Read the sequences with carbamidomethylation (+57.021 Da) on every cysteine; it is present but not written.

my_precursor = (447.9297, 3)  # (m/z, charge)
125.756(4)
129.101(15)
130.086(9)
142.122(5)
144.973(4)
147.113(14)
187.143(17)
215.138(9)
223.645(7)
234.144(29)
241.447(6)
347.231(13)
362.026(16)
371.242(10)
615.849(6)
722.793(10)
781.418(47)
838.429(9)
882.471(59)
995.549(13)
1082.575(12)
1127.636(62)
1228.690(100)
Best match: LTLRPVAEDLSK (fairly high)
Modified residues: none | Explained intensity: 59% | Backbone bonds with an ion: 5 of 11
Ions assigned:
| m/z | ion |
|---|---|
| 129.101 | y1-18 |
| 130.086 | y1-17 |
| 147.113 | y1 |
| 187.143 | a2 |
| 215.138 | b2 |
| 234.144 | y2 |
| 347.231 | y3 |
| 995.549 | b9 |
| 1127.636 | y10 |
| 1228.690 | y11 |

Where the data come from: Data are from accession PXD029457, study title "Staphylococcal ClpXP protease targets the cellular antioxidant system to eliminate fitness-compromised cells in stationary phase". The specimen is from Staphylococcus aureus. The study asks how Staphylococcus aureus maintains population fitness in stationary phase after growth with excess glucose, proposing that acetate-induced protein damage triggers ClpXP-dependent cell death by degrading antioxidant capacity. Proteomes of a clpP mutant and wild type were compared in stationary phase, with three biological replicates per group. Enzyme used for proteolysis: trypsin. Instrument | Orbitrap Fusion Lumos.